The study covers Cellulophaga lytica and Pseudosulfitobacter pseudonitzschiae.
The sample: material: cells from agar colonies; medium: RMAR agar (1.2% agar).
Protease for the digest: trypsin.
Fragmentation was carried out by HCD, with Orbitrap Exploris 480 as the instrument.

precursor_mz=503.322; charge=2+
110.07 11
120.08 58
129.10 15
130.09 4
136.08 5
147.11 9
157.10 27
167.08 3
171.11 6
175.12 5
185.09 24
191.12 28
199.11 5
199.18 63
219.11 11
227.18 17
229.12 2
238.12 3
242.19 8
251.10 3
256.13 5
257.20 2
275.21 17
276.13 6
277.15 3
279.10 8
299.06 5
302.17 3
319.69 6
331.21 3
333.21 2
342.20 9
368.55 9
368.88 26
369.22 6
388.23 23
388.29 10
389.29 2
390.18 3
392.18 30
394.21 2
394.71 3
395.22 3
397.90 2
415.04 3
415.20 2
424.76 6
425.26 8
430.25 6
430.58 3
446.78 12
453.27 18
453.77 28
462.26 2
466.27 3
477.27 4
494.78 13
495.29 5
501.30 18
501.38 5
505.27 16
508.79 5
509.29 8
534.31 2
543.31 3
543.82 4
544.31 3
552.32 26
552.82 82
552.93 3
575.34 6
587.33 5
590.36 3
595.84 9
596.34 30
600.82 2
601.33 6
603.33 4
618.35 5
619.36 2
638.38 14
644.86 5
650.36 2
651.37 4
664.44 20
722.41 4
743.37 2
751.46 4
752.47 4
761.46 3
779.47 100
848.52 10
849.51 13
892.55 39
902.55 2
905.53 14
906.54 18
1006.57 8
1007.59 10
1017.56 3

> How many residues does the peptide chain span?
8 residues in total.

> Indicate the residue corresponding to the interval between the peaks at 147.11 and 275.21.
Delta = 128.10; match: lysine (K) (residue mass 128.09).

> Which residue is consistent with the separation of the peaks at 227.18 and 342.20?
The spacing of 115.02 matches aspartate (D), whose residue mass is 115.03.

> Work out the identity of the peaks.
{"779.47": "y6", "199.18": "a2", "892.55": "y7", "392.18": "internal LDY", "664.44": "y5", "275.21": "y2", "227.18": "b2", "505.27": "b4", "129.10": "y1-H2O", "446.78": "y7++", "388.29": "y3", "147.11": "y1", "342.20": "b3", "136.08": "immonium Y", "618.35": "b5", "477.27": "a4", "130.09": "y1-NH3", "761.46": "y6-H2O", "590.36": "a5", "257.20": "y2-H2O"}

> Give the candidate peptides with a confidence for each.
LLDYLIKK
Probability correct: 99%

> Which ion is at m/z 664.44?
The ion y5 accounts for m/z 664.44: the last 5 residues (YLIKK), charge 1+.